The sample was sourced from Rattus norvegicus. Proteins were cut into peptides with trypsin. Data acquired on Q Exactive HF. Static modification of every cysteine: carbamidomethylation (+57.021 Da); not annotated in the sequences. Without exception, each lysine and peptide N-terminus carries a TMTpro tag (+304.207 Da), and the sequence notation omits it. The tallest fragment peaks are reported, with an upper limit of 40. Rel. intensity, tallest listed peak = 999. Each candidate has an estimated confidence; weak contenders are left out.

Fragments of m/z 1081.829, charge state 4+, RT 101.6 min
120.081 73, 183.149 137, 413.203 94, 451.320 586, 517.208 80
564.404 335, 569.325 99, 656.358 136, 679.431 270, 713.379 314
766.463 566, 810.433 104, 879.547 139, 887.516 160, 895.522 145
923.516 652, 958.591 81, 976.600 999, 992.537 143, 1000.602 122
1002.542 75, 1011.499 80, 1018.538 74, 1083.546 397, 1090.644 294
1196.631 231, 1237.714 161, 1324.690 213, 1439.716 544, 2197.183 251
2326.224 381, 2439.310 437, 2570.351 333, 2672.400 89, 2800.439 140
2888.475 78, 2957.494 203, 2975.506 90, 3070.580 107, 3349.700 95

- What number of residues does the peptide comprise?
  The peptide is 30 residues long.

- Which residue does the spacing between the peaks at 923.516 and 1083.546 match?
  Peak-to-peak difference 160.030; matches cysteine (C) with carbamidomethylation, residue mass 160.031.

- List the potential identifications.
  #1 TYSGPICLQDPLDKELMTESSLFNPLSDIK, high

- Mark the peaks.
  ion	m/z
imm F	120.081
PLSD internal	413.203
y1	451.320
CLQD internal	517.208
y2	564.404
b2	569.325
b3	656.358
y3	679.431
b4	713.379
y4	766.463
b5	810.433
y5	879.547
PLDKE internal	887.516
a6	895.522
b6	923.516
y6-18	958.591
y6	976.600
PLDKEL internal	1000.602
b7	1083.546
y7	1090.644
b8	1196.631
y8	1237.714
b9	1324.690
b10	1439.716
b14	2197.183
b15	2326.224
b16	2439.310
b17	2570.351
b19	2800.439
b21-17	2957.494
b22-17	3070.580